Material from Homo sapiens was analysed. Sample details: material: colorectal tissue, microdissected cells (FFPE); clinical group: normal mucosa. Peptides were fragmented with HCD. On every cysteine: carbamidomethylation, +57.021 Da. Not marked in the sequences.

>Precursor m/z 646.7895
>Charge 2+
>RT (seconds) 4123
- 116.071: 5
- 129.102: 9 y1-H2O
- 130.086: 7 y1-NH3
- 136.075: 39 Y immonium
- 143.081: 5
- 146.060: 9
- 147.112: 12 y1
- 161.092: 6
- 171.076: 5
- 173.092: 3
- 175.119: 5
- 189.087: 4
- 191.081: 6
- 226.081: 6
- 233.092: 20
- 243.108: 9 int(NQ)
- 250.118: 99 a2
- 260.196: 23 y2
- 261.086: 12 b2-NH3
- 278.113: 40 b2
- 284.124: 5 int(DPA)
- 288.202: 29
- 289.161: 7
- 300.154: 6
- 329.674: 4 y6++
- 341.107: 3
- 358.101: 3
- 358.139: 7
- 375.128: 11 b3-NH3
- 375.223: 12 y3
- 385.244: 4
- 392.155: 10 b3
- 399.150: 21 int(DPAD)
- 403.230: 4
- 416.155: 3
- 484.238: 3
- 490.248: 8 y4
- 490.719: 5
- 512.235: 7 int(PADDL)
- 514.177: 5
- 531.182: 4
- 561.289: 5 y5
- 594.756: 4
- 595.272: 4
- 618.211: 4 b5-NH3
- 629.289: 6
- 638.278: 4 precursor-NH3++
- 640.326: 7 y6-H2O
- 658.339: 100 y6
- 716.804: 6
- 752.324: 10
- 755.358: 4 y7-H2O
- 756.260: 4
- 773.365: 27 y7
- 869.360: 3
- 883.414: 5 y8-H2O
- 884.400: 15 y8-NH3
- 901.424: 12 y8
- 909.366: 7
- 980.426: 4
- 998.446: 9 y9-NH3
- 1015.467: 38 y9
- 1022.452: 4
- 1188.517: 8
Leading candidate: NYNQDPADDLK
Chance of being right: 99%
Chemical formula: C54H81N15O22 | Calculated monoisotopic mass: 1291.5681 Da | Precursor error: -2.8 ppm | Intensity explained: 72% | Backbone bonds with an ion: 9 of 10 | Organism: Homo sapiens | Residues whose order the peaks leave open: N1-Y2